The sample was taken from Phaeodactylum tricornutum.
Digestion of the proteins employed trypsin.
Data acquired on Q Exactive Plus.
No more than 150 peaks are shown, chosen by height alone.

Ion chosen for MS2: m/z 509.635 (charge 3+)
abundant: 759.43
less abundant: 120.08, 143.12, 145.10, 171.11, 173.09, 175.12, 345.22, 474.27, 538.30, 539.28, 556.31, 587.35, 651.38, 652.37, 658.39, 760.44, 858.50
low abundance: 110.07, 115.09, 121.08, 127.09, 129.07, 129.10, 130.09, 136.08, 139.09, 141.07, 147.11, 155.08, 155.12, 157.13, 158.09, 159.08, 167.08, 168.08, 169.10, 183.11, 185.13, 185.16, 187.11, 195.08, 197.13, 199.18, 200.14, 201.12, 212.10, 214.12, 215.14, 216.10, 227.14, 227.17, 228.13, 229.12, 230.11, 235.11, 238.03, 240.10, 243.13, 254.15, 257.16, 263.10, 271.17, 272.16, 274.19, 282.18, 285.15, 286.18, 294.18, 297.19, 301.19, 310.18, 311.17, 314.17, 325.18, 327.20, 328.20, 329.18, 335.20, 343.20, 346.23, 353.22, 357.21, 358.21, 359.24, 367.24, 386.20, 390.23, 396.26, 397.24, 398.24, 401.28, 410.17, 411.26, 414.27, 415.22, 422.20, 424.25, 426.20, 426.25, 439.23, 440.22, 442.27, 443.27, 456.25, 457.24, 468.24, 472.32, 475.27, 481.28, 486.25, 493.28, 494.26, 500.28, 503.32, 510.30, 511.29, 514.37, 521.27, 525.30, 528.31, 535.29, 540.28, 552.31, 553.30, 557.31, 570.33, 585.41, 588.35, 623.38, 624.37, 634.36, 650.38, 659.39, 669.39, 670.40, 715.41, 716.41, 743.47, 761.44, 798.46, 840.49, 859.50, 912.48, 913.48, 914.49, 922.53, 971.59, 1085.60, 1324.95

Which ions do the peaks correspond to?
y1 175.12, y2 274.19, y3 345.22, y4 474.27, y5 587.35, y5++ 294.18, y6 658.39, y7 759.43, y8 858.50, y9 971.59, b2 171.11, b3 272.16, b4 343.20, b5 442.27, b6 556.31, b7 669.39, y1-NH3 158.09, y2-NH3 257.16, y3-NH3 328.20, y4-H2O 456.25, y4-NH3 457.24, y5-NH3 570.33, y8-H2O 840.49, b3-H2O 254.15, b4-H2O 325.18, b5-H2O 424.25, b6-H2O 538.30, b6-NH3 539.28, b7-H2O 651.38, b10-H2O 922.53, a2 143.12, a5 414.27, a6 528.31, GT-H2O internal 141.07, TA-CO internal 145.10, TA-H2O internal 155.08, AL-CO internal 157.13, GT internal 159.08, TA internal 173.09, VT-H2O internal 183.11, AL internal 185.13, NL-CO internal 200.14, VT internal 201.12, GTA-H2O internal 212.10, VN internal 214.12, LE-CO internal 215.14, NL internal 228.13, GTA internal 230.11, LE internal 243.13, AVN internal 285.15, TAL internal 286.18, ALE internal 314.17, VNL internal 327.20, GTAV internal 329.18, TAVN internal 386.20, AVNL internal 398.24, TALE internal 415.22, y3 iso1 346.23, y4 iso1 475.27, b6-NH3 iso1 540.28, b6 iso1 557.31, y5 iso1 588.35, y6 iso1 659.39, b7 iso1 670.40, y7 iso1 760.44, y7 iso2 761.44, y8 iso1 859.50

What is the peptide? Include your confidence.
  LGTAVNLVTALEAVR [0.99]